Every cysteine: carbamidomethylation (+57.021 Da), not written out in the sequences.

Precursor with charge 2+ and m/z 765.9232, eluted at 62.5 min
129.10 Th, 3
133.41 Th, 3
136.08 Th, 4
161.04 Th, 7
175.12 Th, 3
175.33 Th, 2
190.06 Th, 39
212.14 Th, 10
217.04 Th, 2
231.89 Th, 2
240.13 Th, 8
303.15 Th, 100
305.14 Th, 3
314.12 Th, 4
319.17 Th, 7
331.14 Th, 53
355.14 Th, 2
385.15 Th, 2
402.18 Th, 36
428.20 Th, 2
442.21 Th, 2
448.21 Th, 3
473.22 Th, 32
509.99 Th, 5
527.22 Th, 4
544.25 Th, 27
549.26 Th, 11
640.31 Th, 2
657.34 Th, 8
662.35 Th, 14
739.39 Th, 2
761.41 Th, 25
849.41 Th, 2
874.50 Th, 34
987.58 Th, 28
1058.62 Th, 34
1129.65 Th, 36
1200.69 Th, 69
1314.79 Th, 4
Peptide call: no peptide assigned
Measured neutral mass: 1529.832 Da

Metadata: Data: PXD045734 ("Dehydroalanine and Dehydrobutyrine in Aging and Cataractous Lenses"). The biological source of the sample is Homo sapiens. Sample details: material: lens fiber cells; extract: urea-insoluble fraction; lens region: cortex. enzyme=trypsin. Which instrument and fragmentation? Q Exactive and HCD.